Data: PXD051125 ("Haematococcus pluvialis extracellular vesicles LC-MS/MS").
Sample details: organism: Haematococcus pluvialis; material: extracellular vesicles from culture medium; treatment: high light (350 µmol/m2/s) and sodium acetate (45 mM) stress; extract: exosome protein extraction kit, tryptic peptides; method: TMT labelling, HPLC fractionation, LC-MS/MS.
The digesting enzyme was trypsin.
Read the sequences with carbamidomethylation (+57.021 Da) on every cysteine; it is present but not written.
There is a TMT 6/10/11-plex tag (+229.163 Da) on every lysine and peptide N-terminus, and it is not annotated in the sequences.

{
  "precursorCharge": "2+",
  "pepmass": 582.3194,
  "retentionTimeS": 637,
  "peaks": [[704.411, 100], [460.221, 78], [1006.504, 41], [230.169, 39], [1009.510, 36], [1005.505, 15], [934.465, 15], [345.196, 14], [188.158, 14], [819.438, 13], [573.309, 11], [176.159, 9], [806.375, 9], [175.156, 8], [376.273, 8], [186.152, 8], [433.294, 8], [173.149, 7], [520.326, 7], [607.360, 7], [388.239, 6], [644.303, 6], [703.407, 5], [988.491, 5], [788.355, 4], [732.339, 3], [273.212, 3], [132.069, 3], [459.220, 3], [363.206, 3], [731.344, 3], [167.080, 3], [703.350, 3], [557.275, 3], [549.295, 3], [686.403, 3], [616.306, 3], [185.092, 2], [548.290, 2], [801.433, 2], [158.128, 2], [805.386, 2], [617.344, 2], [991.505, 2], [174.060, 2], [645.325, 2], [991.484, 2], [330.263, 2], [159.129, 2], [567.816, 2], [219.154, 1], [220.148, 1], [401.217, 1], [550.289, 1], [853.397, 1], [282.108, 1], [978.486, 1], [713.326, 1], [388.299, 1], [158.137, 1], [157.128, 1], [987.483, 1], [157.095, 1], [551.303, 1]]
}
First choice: DDPSSGK
Conf.: 0.99
Modifications: only the fixed ones
Molecular formula: C43[13C]8H84N10[15N]2O18
Theoretical neutral mass: 1162.6236 Da
Matched intensity: 57%
Backbone bonds with an ion: 6 of 6
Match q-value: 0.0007
Stretches of unproven order: none
Marked peaks: 157.095 (PS-CO internal) | 167.080 (PS-H2O internal) | 185.092 (PS internal) | 230.169 (whole tag) | 345.196 (b1+) | 376.273 (y1+) | 401.217 (y6-H2O++) | 433.294 (y2+) | 460.221 (b2+) | 520.326 (y3+) | 557.275 (b3+) | 573.309 (parent-H2O++) | 607.360 (y4+) | 644.303 (b4+) | 686.403 (y5-H2O+) | 704.411 (y5+) | 713.326 (b5-H2O+) | 731.344 (b5+) | 788.355 (b6+) | 801.433 (y6-H2O+) | 819.438 (y6+)